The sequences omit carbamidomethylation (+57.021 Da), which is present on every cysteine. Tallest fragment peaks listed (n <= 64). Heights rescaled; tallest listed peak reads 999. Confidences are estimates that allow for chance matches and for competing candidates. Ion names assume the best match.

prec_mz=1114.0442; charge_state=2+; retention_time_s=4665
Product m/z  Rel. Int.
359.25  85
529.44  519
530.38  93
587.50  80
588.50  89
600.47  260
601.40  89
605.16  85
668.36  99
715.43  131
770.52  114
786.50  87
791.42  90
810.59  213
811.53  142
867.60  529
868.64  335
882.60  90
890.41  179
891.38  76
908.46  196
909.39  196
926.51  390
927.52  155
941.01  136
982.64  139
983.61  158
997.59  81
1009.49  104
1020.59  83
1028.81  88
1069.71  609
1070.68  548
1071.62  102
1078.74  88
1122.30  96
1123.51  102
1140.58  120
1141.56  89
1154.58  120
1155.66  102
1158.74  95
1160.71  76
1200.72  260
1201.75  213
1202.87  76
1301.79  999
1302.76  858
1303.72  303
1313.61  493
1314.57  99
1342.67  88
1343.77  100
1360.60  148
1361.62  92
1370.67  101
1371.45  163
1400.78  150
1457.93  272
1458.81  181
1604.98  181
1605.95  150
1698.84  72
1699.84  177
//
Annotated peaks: 359.25 (y3); 529.44 (y5); 530.38 (y5 isotope); 600.47 (y6); 601.40 (y6 isotope); 770.52 (b7); 810.59 (y8); 811.53 (y8 isotope); 867.60 (y9); 868.64 (y9 isotope); 908.46 (b9-H2O); 926.51 (b9); 927.52 (b9 isotope); 982.64 (y10); 1009.49 (b10-H2O); 1069.71 (y11); 1140.58 (b11-H2O); 1141.56 (b11-H2O isotope); 1200.72 (y12); 1201.75 (y12 isotope); 1301.79 (y13); 1302.76 (y13 isotope); 1342.67 (b13-H2O); 1360.60 (b13); 1361.62 (b13 isotope); 1400.78 (y14); 1457.93 (y15); 1458.81 (y15 isotope); 1604.98 (y16); 1605.95 (y16 isotope); 1698.84 (b17)
Candidate: STFGDDFGVTMSDGPLAGLLAR - high
Modified residues: none; Molecular formula: C97H151N25O33S; Calculated monoisotopic mass: 2226.0627 Da; Precursor mass error: +5.0 ppm; Explained intensity: 63%; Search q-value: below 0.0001; Taxon: Cutibacterium granulosum; Measured neutral mass: 2226.074 Da; Residues the ladder does not order: S1-D6, P15-L16, G18-L19, L20-R22

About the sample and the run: The sample was prepared from Cutibacterium granulosum DSM 20700. Protein digestion was performed with trypsin. Note that the data were acquired on Orbitrap Fusion Lumos with CID fragmentation. Fragments were measured at unit resolution, so match them within 0.5 m/z.